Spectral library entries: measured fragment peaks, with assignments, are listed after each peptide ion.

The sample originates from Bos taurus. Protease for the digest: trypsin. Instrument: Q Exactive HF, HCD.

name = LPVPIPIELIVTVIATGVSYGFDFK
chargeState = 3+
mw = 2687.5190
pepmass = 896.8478
#Product m/z,RA,label
111.043,961,
113.060,771,
120.080,777,imm. F
125.059,617,
133.086,662,
136.076,450,imm. Y
141.054,1350,
147.112,521,y1
155.055,665,
155.070,10000,
173.080,2773,
173.128,888,internal VT-CO
183.113,1137,internal VT-H2O
183.150,738,a2
199.098,923,
199.181,481,
201.125,808,internal VT
211.144,920,b2
213.114,1215,
213.161,511,internal IV
227.502,1213,
235.112,446,
245.563,424,
258.278,461,
294.181,1229,y2
296.198,749,
310.211,519,b3
340.184,438,internal PIE
409.210,596,y3
486.810,1415,
543.355,1321,
556.271,659,y4
566.351,610,internal PIELI
592.883,767,
613.300,1472,y5
634.403,2861,
643.414,1443,
665.420,540,internal PIELIV
683.941,1433,
714.297,554,
748.467,471,
776.359,1064,y6
847.974,662,
859.536,1633,b8
860.528,580,
863.387,1891,y7
875.565,522,
962.460,1185,y8
963.486,466,
972.617,3350,b9
1019.485,2751,y9
1085.697,2007,b10
1120.531,2546,y10
1173.587,530,
1184.760,573,b11
1191.580,1729,y11
1267.799,1947,b12-H2O
1285.802,609,b12
1304.656,1692,y12
1384.885,531,b13
1418.686,530,
1588.778,503,
1987.015,494,
2467.752,507,
Probability: 0.99

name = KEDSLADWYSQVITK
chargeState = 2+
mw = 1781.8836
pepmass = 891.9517
#Product m/z,RA,label
110.071,3570,
120.080,2385,
129.102,8903,y1-H2O
130.086,1740,y1-NH3
136.076,4446,imm. Y
147.113,6436,y1
159.092,2281,imm. W
175.118,4091,
183.150,2361,
201.125,2487,internal SL
202.083,2257,
211.147,2245,
213.161,1575,internal VI
214.120,1551,
216.100,2613,internal SQ
227.483,2744,
228.136,1816,internal QV
229.120,1971,
230.153,2560,a2
240.136,3319,b2-H2O
248.161,10000,y2
273.121,2844,
275.177,1630,
328.189,2026,
361.243,4044,y3
373.171,1901,b3
460.315,2110,y4
545.293,1868,a5
555.276,2323,b5-H2O
573.291,3156,b5
588.378,1554,y5
624.329,1634,
644.326,3227,b6
675.406,4532,y6
745.305,2259,
759.347,5548,b7
760.367,2233,
838.469,3391,y7
849.415,1652,
875.441,1958,
882.929,1858,
883.450,2494,p-NH3++
883.933,2479,
945.415,4097,
946.446,2044,
1024.551,4455,y8
1108.514,3275,b9
1109.501,1824,
1113.577,2208,
1114.568,3984,
1139.579,4032,y9
1210.610,4854,y10
1211.610,5226,y10 isotope
1214.643,1807,
1215.630,2044,
1323.607,3918,b11
1324.670,3388,
1410.735,2119,y12
1422.668,4032,b12
1423.651,3638,
1501.714,1926,
1525.786,3120,
1536.757,1725,
1654.831,2688,
Probability: 0.99

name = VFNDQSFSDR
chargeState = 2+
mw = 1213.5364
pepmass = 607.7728
#Product m/z,RA,label
110.071,6308,
120.081,4888,imm. F
129.102,3924,
147.113,3853,
169.097,1627,
173.128,5704,
175.119,9602,y1
183.113,2746,
186.123,8895,
187.144,1293,
197.129,1471,
199.181,4030,
200.140,1346,
201.123,3756,
214.118,2121,
215.140,1740,
219.149,4486,a2
223.156,1221,
226.120,1187,
227.177,1714,
228.136,1464,
233.165,2735,
234.145,5852,
237.135,1210,
247.145,1428,b2
261.160,5765,
275.208,1865,
288.202,1640,
342.174,1518,
347.229,3994,
439.173,3519,
456.746,1934,
472.288,3519,
524.249,1296,y4
531.287,1685,
573.331,1270,
585.268,1746,
598.819,1341,
611.274,3046,y5
660.331,2363,
676.357,2347,
684.351,1413,
688.363,1196,
702.377,1946,
733.352,1319,
739.335,2326,y6
761.377,7622,
775.422,1968,
854.366,2521,y7
857.482,2020,
870.422,1856,
874.462,6947,
899.470,1681,
944.518,2616,
968.403,6192,y8
984.513,1455,
985.500,2240,
989.451,1358,
1002.516,10000,
1012.552,2148,
1013.539,9852,
1040.544,1289,
1100.570,2996,
1111.574,1963,
Probability: 0.99

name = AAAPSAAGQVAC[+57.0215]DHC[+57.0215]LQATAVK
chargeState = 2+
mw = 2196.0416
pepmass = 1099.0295
#Product m/z,RA,label
122.042,1155,
122.054,4815,
122.166,2206,
143.081,957,b2
169.097,776,internal AP
175.119,5443,
214.119,823,b3
227.489,1615,
246.183,1214,y2
256.128,857,internal APS
288.204,3338,
290.084,712,
317.216,1484,y3
327.165,1707,internal AAPS
398.201,886,b5
418.264,1271,y4
451.233,1289,b6-H2O
465.246,740,
469.241,1929,b6
489.301,1115,y5
512.250,1285,internal PSAAGQ
540.279,1406,b7
560.251,733,
577.274,10000,
583.307,765,
611.315,1148,
617.364,939,y6
634.317,4960,
675.295,779,
725.357,963,b9
730.445,855,y7
748.323,719,
749.348,1151,
811.259,721,
824.427,1314,b10
829.392,1238,y15++
839.372,8977,
848.407,836,
860.883,1281,
864.920,1090,y16++
869.887,1119,
890.475,1143,y8
899.482,840,
952.471,952,
983.468,915,y19-H2O++
992.468,8735,y19++
1007.441,908,
1027.539,2387,y9
1027.998,2645,y20++
1034.443,1385,
1055.638,2965,
1080.430,2963,
1081.455,4218,
1089.485,961,
1090.512,982,p-NH3++
1142.562,1043,y10
1227.531,719,
1302.602,2188,y11
1373.622,5234,y12
1472.701,2488,y13
1600.741,1057,y14
1601.696,918,
1657.766,2707,y15
1728.808,2643,y16
Probability: 0.99